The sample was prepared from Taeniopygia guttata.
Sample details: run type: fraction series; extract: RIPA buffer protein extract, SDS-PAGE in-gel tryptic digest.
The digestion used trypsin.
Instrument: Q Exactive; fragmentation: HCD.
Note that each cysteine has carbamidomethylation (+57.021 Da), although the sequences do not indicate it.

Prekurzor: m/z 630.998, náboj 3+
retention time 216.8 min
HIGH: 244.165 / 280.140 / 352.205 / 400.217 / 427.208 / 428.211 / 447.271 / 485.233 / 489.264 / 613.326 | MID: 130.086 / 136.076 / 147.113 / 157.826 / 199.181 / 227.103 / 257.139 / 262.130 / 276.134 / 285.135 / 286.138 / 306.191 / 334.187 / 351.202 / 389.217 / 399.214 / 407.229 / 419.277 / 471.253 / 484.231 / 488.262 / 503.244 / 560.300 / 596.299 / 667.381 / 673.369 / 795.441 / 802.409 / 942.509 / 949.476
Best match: [+26.0157]-HGLIPEEFFQFLYPK, good, 85%; something else, speculative, 15%
Intensity explained: 32%; Measured neutral mass: 1889.972 Da; Residues whose order the peaks leave open: H1-L3, P5-E6, F11-L12
Fragment ions: 130.086 = y1-NH3, 136.076 = Imm-Y, 147.113 = y1, 244.165 = y2, 306.191 = a3, 334.187 = b3, 389.217 = y3-H2O, 407.229 = y3, 419.277 = a4, 447.271 = b4, 667.381 = y5, 673.369 = b6, 795.441 = y6, 802.409 = b7, 942.509 = y7, 949.476 = b8